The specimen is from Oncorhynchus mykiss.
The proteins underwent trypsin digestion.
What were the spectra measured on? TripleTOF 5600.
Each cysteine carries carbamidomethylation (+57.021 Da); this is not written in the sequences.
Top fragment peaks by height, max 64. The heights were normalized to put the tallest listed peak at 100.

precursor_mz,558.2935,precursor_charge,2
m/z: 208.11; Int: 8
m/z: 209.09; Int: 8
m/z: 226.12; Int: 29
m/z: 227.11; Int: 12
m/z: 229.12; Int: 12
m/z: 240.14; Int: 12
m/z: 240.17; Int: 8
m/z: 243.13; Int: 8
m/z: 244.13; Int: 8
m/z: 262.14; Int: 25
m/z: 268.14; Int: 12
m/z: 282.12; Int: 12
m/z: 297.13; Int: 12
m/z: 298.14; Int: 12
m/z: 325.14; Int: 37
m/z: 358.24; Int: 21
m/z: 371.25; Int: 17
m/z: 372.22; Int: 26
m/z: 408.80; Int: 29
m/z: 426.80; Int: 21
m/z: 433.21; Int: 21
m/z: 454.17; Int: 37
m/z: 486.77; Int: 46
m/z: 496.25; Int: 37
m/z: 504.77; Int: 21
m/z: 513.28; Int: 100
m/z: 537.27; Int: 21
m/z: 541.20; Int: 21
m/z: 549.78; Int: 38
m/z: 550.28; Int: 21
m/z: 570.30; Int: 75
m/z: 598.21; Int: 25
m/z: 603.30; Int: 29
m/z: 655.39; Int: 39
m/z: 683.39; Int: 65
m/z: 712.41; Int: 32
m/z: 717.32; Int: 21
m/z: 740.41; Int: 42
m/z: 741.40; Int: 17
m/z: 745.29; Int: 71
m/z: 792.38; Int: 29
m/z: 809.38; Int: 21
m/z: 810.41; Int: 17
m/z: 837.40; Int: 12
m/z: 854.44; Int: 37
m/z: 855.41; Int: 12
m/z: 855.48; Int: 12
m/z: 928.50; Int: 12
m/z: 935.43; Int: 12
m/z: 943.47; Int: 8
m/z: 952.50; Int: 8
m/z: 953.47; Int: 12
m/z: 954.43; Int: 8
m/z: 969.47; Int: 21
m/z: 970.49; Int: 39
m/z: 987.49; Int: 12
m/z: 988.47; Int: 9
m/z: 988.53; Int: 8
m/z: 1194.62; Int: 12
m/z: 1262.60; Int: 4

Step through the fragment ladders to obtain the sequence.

Charge 2+ and m/z 558.2935 put the neutral mass of the precursor at 1114.572 Da.

y-ion series, C-terminus onward, starting at 19.018 (water plus a proton):
y2 262.14: +243.12 = a gap that could be D + K, or R + S
y4 433.21: +171.07 = a gap that could be G + N
y6 603.30: +170.09 = a gap that could be A + V, or G + L/I
From the final y ion to the full peptide (MH+): 512.28 = a gap (residues unknown)

Beginning at a proton (1.007), read the b ions from the N-terminus:
b? 513.28: +512.27 = a gap (residues unknown)
b? 570.30: +57.02 = G
b? 683.39: +113.09 = L/I
b? 740.41: +57.02 = G
b? 854.44: +114.03 = N
b? 969.47: +115.03 = D
What is left from the last b ion to MH+ less water: 128.10 = K

So far the sequence reads [512.27 Da]GLGNDK, with masses in place of the unread parts. Each L may be isoleucine.

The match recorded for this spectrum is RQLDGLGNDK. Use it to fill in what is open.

512.27 = RQLD (calculated 512.271)
Total: 1114.573 Da calculated, 1114.572 Da from the precursor.

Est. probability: 0.99
Annotation: 244.13 -> y2-18 | 262.14 -> y2 | 268.14 -> b2-17 | 433.21 -> y4 | 496.25 -> b4-17 | 513.28 -> b4 | 549.78 -> precursor-17^2 | 570.30 -> b5 | 603.30 -> y6 | 655.39 -> a6 | 683.39 -> b6 | 712.41 -> a7 | 740.41 -> b7 | 837.40 -> b8-17 | 854.44 -> b8 | 969.47 -> b9